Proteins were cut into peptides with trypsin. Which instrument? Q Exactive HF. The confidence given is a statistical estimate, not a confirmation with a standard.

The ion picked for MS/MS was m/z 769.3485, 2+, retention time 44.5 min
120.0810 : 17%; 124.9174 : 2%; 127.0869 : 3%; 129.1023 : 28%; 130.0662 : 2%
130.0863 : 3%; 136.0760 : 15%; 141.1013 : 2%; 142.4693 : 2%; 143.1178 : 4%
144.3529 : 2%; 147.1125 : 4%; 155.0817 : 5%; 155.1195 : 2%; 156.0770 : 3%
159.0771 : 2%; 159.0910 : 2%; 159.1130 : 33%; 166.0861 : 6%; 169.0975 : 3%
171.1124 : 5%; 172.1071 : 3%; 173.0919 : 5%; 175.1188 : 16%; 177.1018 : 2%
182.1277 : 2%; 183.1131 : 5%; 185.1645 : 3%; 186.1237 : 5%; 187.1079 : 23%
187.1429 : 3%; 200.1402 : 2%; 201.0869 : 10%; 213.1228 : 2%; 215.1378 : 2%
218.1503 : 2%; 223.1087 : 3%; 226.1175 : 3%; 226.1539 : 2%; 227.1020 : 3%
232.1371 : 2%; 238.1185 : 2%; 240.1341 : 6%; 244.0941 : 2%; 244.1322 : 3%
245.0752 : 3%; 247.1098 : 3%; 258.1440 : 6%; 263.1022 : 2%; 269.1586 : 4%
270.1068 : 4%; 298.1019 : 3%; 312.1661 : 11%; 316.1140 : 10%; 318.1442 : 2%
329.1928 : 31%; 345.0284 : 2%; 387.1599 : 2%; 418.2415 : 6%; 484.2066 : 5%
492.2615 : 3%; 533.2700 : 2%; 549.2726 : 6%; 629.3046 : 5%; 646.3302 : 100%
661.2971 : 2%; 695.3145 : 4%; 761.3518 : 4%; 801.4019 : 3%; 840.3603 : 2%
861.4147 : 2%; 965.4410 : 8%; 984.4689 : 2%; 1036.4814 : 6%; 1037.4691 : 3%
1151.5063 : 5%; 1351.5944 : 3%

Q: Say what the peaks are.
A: 175.1188 [y1] | 232.1371 [y2] | 329.1928 [y3] | 492.2615 [y4] | 549.2726 [y5] | 646.3302 [y6] | 761.3518 [y7] | 965.4410 [y9] | 1036.4814 [y10] | 1151.5063 [y11] | 1351.5944 [y13] | 187.1079 [b2] | 258.1440 [b3] | 312.1661 [y3-17] | 629.3046 [y6-17] | 169.0975 [b2-18] | 240.1341 [b3-18] | 484.2066 [b5-18] | 159.1130 [a2] | 127.0869 [int PG-28] | 143.1178 [int VA-28] | 155.0817 [int PG] | 171.1124 [int VA] | 173.0919 [int AE-28] | 201.0869 [int AE] | 244.0941 [int DAG] | 245.0752 [int ED] | 263.1022 [int FD] | 270.1068 [int DPG] | 298.1019 [int AED-18] | 316.1140 [int AED] | 318.1442 [int PGY] | 120.0810 [immonium F] | 136.0760 [immonium Y]

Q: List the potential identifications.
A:
- SVAEDAGFDPGYPGR, near certain, 99%

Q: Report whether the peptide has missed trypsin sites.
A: The peptide contains none.

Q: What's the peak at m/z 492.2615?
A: The peak at m/z 492.2615 comes from y4, that is, the last 4 residues (YPGR), charge 1+.

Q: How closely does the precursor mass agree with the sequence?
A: A theoretical m/z of 769.3495 puts the error at -1.3 ppm.

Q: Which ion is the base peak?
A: You are looking at y6 at m/z 646.3302, which corresponds to the last 6 residues (PGYPGR), charge 1+.